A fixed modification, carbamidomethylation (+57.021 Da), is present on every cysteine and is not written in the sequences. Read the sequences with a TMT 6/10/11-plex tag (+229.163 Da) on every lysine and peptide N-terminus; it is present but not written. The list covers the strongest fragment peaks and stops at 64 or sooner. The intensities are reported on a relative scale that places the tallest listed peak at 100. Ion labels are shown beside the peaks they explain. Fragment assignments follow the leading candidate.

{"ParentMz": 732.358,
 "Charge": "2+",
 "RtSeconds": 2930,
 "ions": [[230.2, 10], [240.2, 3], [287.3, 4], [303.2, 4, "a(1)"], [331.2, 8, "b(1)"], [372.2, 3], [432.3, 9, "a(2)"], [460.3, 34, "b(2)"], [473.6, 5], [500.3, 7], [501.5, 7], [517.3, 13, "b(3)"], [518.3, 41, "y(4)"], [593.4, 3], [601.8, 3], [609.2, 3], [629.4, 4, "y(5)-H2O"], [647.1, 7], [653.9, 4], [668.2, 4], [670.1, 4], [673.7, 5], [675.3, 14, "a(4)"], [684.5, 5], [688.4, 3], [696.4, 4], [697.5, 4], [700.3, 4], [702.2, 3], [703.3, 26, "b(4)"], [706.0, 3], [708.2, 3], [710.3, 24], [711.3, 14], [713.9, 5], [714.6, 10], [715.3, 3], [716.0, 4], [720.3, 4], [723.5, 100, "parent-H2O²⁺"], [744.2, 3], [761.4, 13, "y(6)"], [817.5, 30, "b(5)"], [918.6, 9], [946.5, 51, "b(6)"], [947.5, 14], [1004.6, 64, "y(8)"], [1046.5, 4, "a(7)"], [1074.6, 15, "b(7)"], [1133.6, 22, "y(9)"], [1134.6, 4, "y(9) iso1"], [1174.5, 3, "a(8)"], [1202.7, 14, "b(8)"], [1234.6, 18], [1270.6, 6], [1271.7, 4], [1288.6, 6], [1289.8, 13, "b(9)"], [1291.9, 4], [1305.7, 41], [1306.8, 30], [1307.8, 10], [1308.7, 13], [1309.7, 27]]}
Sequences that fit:
  TEGWNEQQSR | almost certain
PTMs: only the fixed ones | Elemental formula: C58[13C]4H95N18[15N]O22 | Monoisotopic mass: 1462.7004 Da | Share of listed intensity explained: 58% | Cleavages seen: 9 of 9 | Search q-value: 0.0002 | From protein: Calponin-homology (CH) domain-containing protein (PAPYR_4786, A0ABQ8UJ58) | Residues: 105-114 | Precursor neutral mass: 1462.701 Da

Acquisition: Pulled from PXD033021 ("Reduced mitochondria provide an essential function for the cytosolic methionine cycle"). Sample source (organism): Paratrimastix pyriformis. Conditions of this sample: material: cells; tmt channels: differential centrifugation subcellular fractions (LOPIT). The protein sample was treated with trypsin for digestion. Instrument used: Orbitrap Fusion. Fragmentation used: CID. Fragment masses are of low resolution, good to about 0.5 m/z.